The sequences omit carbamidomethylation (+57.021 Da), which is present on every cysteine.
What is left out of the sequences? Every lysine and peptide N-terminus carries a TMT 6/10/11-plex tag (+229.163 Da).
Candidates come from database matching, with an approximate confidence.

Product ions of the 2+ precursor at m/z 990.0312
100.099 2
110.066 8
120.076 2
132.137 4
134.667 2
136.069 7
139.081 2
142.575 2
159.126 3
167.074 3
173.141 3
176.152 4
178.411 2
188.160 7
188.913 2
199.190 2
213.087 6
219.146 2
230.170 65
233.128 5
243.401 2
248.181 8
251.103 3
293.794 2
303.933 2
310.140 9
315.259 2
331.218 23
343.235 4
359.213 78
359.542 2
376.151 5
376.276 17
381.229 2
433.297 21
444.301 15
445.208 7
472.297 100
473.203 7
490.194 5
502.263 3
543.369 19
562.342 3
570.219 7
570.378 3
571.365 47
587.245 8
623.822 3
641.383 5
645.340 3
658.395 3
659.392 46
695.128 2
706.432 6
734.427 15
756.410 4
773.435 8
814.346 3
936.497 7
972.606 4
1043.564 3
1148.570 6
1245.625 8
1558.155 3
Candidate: ELVYPPDYNPEGK - 0.99
Modified residues: only the fixed ones; Formula: C86[13C]8H141N17[15N]2O27; Intensity explained: 81%; Bonds covered: 11 of 12; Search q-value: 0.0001; Precursor neutral mass: 1978.048 Da; Stretches of unproven order: P6-D7
Peak annotations: b2 472.297 | b1 359.213 | whole tag 230.170 | b3 571.365 | y4 659.392 | a1 331.218 | y2 433.297 | a3 543.369 | y1 376.276 | b4 734.427 | a2 444.301 | PPD internal 310.140 | y5 773.435 | y9 1245.625 | PPDYN internal 587.245 | y6 936.497 | YPPD internal 473.203 | y8 1148.570 | PD internal 213.087 | a4 706.432 | PDYN internal 490.194 | y4-H2O 641.383 | PDY internal 376.151 | y5-NH3 756.410 | b7 1043.564 | y3 562.342

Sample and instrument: Origin (species): Homo sapiens. Sample details: material: secretome (cell culture supernatant). Protein digestion was performed with trypsin. Spectra from Q Exactive.